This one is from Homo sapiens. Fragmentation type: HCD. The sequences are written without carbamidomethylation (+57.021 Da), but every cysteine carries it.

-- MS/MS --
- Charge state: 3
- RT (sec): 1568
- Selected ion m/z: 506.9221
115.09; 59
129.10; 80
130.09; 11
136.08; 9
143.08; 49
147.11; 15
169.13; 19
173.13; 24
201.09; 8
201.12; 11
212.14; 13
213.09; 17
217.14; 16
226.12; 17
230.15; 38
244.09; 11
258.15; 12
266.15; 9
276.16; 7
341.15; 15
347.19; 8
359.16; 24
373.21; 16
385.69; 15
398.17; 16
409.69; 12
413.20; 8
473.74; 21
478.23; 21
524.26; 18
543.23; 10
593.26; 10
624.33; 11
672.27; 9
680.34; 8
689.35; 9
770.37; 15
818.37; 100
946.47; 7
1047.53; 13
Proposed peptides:
1. AAETVTKPQDMAEK [99%]
Molecular formula: C63H107N17O24S; Precursor error: +3.2 ppm; Backbone bonds with an ion: 10 of 13; Source protein: Tumor necrosis factor receptor superfamily member 8 (TNFRSF8, P28908); Precursor neutral mass: 1517.744 Da
What each peak is: a2 = 115.09, y1-18 = 129.10, y1-17 = 130.09, b2 = 143.08, y1 = 147.11, TV-28 internal = 173.13, AE internal = 201.09, TV internal = 201.12, TK-18 internal = 212.14, PQ internal = 226.12, TK internal = 230.15, QD internal = 244.09, y2-18 = 258.15, y2 = 276.16, PQD internal = 341.15, y3 = 347.19, y7^2 = 409.69, y8^2 = 473.74, y4 = 478.23, y9^2 = 524.26, PQDMA internal = 543.23, y5 = 593.26, y11^2 = 624.33, PQDMAE internal = 672.27, y7 = 818.37, y8 = 946.47, y9 = 1047.53